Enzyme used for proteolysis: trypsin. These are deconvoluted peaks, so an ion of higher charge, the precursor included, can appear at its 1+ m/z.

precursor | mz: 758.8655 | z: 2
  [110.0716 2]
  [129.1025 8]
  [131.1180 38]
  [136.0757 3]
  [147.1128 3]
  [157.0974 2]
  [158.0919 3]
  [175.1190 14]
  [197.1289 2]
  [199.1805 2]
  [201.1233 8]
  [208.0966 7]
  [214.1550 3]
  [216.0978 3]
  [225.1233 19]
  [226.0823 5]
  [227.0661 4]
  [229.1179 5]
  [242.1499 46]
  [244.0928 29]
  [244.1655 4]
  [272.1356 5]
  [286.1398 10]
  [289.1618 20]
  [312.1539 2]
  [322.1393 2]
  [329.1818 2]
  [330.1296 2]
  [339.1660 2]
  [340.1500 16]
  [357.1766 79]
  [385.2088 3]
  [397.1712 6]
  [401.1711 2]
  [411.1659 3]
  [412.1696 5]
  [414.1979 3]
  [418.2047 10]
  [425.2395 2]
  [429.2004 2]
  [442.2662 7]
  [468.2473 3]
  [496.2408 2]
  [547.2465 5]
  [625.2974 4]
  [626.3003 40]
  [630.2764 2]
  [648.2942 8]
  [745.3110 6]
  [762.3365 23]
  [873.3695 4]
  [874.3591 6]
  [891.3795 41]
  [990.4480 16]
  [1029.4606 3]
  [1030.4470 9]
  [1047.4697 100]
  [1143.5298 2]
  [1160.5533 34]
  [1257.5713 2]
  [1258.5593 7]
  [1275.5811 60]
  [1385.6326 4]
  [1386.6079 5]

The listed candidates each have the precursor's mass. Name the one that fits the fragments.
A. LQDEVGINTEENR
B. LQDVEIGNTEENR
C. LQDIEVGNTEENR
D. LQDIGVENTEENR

D, sequence LQDIGVENTEENR. Match counts for b and y ions: 10 for A, 10 for B, 11 for C and 13 for D.

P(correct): 0.99
Peak assignments:
* 129.1025 = GV-CO internal
* 157.0974 = GV internal
* 158.0919 = y1-NH3
* 175.1190 = y1
* 201.1233 = DI-CO internal
* 214.1550 = a2
* 216.0978 = NT internal
* 225.1233 = b2-NH3
* 229.1179 = DI internal
* 242.1499 = b2
* 244.0928 = QD internal
* 272.1356 = y2-NH3
* 286.1398 = DIG internal
* 289.1618 = y2
* 329.1818 = a3
* 339.1660 = b3-H2O
* 340.1500 = b3-NH3
* 357.1766 = b3
* 385.2088 = DIGV internal
* 414.1979 = QDIG internal
* 418.2047 = y3
* 547.2465 = y4
* 648.2942 = y5
* 745.3110 = y6-NH3
* 762.3365 = y6
* 873.3695 = y7-H2O
* 874.3591 = y7-NH3
* 891.3795 = y7
* 990.4480 = y8
* 1029.4606 = y9-H2O
* 1030.4470 = y9-NH3
* 1047.4697 = y9
* 1143.5298 = y10-NH3
* 1160.5533 = y10
* 1257.5713 = y11-H2O
* 1258.5593 = y11-NH3
* 1275.5811 = y11
* 1385.6326 = y12-H2O
* 1386.6079 = y12-NH3